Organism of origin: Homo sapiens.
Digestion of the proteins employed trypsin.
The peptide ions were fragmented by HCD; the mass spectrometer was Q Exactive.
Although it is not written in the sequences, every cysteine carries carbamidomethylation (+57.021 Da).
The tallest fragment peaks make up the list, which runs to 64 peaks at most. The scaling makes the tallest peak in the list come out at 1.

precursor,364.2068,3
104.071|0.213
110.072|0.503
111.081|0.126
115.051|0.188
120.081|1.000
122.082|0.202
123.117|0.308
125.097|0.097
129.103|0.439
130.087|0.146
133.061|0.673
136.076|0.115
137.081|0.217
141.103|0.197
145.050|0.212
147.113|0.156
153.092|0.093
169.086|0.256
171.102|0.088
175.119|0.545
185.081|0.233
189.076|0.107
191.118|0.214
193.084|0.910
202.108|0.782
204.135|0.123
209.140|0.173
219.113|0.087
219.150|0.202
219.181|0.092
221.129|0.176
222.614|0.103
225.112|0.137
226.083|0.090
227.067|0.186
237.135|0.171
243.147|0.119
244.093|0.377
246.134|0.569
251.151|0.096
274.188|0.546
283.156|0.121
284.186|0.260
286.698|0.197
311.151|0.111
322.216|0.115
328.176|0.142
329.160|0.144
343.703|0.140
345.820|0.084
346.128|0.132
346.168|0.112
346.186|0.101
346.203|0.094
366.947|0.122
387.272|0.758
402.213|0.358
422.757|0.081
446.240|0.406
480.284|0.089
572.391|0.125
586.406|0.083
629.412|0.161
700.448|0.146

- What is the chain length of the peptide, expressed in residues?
  Its length is 8 residues.

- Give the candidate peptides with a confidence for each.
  {"DQFAK[GG]LVR": 0.99}

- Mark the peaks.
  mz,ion
120.081,imm(F)
175.119,y1+
226.083,b2-H2O+
227.067,b2-NH3+
244.093,b2+
274.188,y2+
387.272,y3+
629.412,y4+
700.448,y5+